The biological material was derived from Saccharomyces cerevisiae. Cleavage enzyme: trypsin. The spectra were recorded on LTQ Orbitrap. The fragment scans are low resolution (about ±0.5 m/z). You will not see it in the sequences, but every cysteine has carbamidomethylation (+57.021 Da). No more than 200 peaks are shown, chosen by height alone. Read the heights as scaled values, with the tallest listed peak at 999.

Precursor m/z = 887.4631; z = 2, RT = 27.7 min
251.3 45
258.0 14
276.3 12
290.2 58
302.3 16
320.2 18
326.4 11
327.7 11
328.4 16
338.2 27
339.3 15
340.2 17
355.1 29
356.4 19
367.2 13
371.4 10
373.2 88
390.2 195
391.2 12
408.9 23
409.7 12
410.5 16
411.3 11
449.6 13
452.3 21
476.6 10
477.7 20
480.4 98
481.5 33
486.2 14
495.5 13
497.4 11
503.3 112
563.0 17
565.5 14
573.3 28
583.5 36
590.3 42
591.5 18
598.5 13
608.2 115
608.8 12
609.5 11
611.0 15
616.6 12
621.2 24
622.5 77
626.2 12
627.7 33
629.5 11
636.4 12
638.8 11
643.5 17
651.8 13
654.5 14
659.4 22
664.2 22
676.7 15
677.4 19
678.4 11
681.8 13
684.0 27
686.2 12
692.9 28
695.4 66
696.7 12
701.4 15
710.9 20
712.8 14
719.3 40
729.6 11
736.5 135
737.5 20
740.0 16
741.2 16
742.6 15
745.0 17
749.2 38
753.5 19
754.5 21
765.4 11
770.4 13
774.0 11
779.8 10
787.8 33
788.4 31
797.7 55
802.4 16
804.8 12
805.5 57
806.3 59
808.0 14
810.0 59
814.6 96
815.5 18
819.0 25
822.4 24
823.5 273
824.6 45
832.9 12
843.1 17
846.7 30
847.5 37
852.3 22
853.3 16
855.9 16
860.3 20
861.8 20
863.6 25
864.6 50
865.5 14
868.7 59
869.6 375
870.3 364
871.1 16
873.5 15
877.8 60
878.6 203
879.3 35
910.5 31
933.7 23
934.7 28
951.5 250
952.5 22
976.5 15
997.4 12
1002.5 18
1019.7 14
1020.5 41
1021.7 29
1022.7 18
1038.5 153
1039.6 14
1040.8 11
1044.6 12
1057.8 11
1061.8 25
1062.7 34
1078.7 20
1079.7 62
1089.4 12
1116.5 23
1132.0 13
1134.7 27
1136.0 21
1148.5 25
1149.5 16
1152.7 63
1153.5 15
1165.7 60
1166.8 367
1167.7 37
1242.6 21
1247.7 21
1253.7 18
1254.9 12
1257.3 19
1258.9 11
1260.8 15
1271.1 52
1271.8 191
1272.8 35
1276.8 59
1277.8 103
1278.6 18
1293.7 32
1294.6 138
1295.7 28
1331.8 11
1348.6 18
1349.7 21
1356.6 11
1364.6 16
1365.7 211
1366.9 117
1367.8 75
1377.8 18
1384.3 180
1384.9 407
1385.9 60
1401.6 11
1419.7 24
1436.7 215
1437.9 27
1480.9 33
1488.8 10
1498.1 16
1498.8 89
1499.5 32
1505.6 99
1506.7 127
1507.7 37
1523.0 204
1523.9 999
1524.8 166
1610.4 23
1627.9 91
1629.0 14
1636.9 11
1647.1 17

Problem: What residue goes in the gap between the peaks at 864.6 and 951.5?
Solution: Observed 86.9, residue mass 87.0, matched to serine (S).

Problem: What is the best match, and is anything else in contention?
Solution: HISAAQSQSQNLINEK(+6.02)
Est. probability: 0.99
Other candidates: none close

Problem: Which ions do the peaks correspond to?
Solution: 1523.9 (y14); 1166.8 (y10); 823.5 (b8); 951.5 (y8); 1436.7 (y13); 1365.7 (y12); 878.6 (parent-H2O++); 1524.8 (y14 isotope); 1038.5 (b10); 1294.6 (y11); 736.5 (y6); 1506.7 (y14-NH3); 1366.9 (y12 isotope); 608.2 (b6); 1277.8 (y11-NH3); 480.4 (b5); 622.5 (y5); 695.4 (b7); 1152.7 (b11); 1079.7 (y9); 1276.8 (y11-H2O); 805.5 (b8-H2O); 864.6 (y7); 824.6 (b8 isotope); 251.3 (b2); 590.3 (b6-H2O); 1020.5 (b10-H2O); 1167.7 (y10 isotope); 847.5 (y7-NH3); 1507.7 (y14-NH3 isotope); 481.5 (b5 isotope); 910.5 (b9); 1295.7 (y11 isotope); 1134.7 (b11-H2O); 338.2 (b3); 1419.7 (y13-NH3); 952.5 (y8 isotope); 452.3 (a5); 1247.7 (b12-H2O); 737.5 (y6 isotope); 1153.5 (b11 isotope); 865.5 (y7 isotope); 1039.6 (b10 isotope)